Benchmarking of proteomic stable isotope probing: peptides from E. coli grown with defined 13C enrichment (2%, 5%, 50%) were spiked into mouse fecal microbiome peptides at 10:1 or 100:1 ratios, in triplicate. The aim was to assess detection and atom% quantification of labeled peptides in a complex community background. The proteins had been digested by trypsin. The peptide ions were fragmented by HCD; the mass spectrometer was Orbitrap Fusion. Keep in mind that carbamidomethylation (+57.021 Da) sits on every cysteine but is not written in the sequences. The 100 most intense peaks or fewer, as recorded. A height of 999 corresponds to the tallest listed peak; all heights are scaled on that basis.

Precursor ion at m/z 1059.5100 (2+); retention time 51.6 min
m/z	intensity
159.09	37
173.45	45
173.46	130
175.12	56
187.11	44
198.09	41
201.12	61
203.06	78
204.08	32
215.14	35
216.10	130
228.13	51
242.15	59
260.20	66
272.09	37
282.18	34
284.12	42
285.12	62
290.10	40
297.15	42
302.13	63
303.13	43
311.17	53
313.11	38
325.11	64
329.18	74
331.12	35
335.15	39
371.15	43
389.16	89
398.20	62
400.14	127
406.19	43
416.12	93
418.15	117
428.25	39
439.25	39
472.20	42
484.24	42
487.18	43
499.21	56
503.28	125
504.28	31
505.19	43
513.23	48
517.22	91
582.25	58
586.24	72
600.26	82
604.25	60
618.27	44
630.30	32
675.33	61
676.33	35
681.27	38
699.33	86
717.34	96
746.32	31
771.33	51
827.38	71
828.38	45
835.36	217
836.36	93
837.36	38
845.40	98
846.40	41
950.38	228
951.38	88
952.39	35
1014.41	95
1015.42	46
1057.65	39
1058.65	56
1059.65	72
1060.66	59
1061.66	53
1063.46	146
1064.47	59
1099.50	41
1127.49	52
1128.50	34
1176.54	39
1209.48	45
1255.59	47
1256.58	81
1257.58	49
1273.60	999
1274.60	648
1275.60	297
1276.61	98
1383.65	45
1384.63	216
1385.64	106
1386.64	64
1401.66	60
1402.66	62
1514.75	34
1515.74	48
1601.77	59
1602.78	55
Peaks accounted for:
260.20 y2+ +IK
503.28 y4+ +NE
675.33 y6+ +GD
835.36 y7+ +C
950.38 y8+ +D
1063.46 y9+ +L
1176.54 y10+ +L
1273.60 y11+ +P
1401.66 y12+ +Q
1514.75 y13+ +L
1601.77 y14+ +S
187.11 b2+ +VS
302.13 b3+ +D
389.16 b4+ +S
517.22 b5+ +Q
604.25 b6+ +S
717.34 b7+ +L
845.40 b8+ +Q
1255.59 y11-H2O+
1256.58 y11-NH3+
1383.65 y12-H2O+
1384.63 y12-NH3+
284.12 b3-H2O+
371.15 b4-H2O+
499.21 b5-H2O+
586.24 b6-H2O+
699.33 b7-H2O+
827.38 b8-H2O+
198.09 internal-SQ-H2O
201.12 internal-SL
203.06 internal-SD
216.10 internal-SQ
242.15 internal-LQ
272.09 internal-SDS-H2O
285.12 internal-SQS-H2O
290.10 internal-SDS
303.13 internal-SQS
311.17 internal-QSL-H2O
313.11 internal-DSQ-H2O
329.18 internal-QSL
331.12 internal-DSQ
418.15 internal-SDSQ
439.25 internal-PLLD
472.20 internal-DNEI
504.28 y4+ M+1
676.33 y6+ M+1
828.38 b8-H2O+ M+1
836.36 y7+ M+1
837.36 y7+ M+2
846.40 b8+ M+1
951.38 y8+ M+1
952.39 y8+ M+2
1064.47 y9+ M+1
1257.58 y11-NH3+ M+1
1274.60 y11+ M+1
1275.60 y11+ M+2
1276.61 y11+ M+3
1385.64 y12-NH3+ M+1
1386.64 y12-NH3+ M+2
1402.66 y12+ M+1
1515.74 y13+ M+1
1602.78 y14+ M+1
Candidate sequences:
1. VSDSQSLQPLLDCGDNEIK | 0.99
Molecular formula: C87H144N24O35S | Mass error: +5.1 ppm | Cleavages seen: 14 of 18 | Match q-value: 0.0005 | Specificity: one end was not made by the enzyme